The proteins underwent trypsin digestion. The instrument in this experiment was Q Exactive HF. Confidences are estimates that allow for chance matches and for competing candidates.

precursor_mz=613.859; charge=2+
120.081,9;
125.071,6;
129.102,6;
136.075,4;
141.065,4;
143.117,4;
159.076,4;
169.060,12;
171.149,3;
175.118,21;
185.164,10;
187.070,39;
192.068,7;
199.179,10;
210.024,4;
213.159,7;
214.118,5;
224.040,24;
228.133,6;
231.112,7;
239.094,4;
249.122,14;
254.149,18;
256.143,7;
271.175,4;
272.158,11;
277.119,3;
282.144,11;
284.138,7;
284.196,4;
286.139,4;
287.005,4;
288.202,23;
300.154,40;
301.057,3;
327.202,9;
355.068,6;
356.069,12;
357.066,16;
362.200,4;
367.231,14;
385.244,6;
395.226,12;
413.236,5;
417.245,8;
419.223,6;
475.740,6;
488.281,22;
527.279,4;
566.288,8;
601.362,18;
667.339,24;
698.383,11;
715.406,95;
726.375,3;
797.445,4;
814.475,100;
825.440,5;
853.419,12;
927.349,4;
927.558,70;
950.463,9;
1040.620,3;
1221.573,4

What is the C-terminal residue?
That is arginine (R).

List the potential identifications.
EGIIVNLAELR
Estimated confidence: 0.99

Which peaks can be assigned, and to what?
814.475 y(7); 715.406 y(6); 927.558 y(8); 300.154 b(3); 187.070 b(2); 288.202 y(2); 488.281 y(4); 175.118 y(1); 601.362 y(5); 395.226 b(4)-H2O; 169.060 b(2)-H2O; 272.158 a(3); 282.144 b(3)-H2O; 698.383 y(6)-NH3; 185.164 int. IV-CO; 327.202 int. IVN; 417.245 y(3); 213.159 int. IV; 385.244 a(4); 228.133 int. NL; 413.236 b(4); 214.118 int. VN; 271.175 y(2)-NH3; 284.196 int. GII; 797.445 y(7)-NH3; 159.076 a(2)

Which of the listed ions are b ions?
b2, b3 and b4.

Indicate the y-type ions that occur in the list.
y1, y2, y3, y4, y5, y6, y7 and y8.

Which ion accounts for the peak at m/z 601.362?
Assignment for m/z 601.362: y(5), i.e. the last 5 residues (LAELR), charge 1+.

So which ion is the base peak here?
At m/z 814.475: y(7), corresponding to the last 7 residues (VNLAELR), charge 1+.